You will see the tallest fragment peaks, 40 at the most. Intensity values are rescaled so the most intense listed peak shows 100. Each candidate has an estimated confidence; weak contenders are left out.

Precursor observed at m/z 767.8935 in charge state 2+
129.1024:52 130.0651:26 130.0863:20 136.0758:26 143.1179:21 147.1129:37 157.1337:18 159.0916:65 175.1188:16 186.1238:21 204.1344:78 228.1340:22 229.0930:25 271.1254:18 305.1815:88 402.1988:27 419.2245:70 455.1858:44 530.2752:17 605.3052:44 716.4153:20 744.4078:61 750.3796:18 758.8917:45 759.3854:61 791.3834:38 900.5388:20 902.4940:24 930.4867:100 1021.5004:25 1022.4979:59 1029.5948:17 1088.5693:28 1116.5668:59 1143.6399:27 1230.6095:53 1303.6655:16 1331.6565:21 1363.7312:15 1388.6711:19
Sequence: MRLETIWWNTGK
ID confidence: very strong
Elemental formula: C70H107N19O18S
Calculated monoisotopic mass: 1533.7762 Da
Bond coverage: 7 of 11
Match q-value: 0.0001
Measured neutral mass: 1533.772 Da
Ions assigned: 147.11 -> y1 | 204.13 -> y2 | 305.18 -> y3 | 419.22 -> y4 | 605.31 -> y5 | 791.38 -> y6 | 530.28 -> b4 | 744.41 -> b6 | 930.49 -> b7 | 1116.57 -> b8 | 1230.61 -> b9 | 1331.66 -> b10 | 1388.67 -> b11 | 129.10 -> y1-H2O | 130.09 -> y1-NH3 | 186.12 -> y2-H2O | 402.20 -> y4-NH3 | 271.13 -> b2-NH3 | 716.42 -> a6 | 902.49 -> a7 | 1088.57 -> a8 | 1303.67 -> a10 | 758.89 -> precursor-H2O++ | 759.39 -> precursor-NH3++ | 159.09 -> Imm-W

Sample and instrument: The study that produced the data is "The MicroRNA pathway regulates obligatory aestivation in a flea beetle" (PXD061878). The sample derives from Psylliodes chrysocephalus. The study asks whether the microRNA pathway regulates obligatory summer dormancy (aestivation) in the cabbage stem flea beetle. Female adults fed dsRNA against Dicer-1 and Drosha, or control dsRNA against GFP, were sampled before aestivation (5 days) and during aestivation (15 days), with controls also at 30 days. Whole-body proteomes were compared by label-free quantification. Whole bodies of four females pooled, urea/thiourea extraction, chloroform/methanol precipitation, trypsin digestion in RapiGest, C18 StageTip cleanup; nano-LC reversed phase on Q Exactive HF, data-dependent top-10 HCD, label-free quantification in MaxQuant. Experimental condition: material: whole body, adult females (pool of 4). Digestion of the proteins employed trypsin. Fragmented by HCD.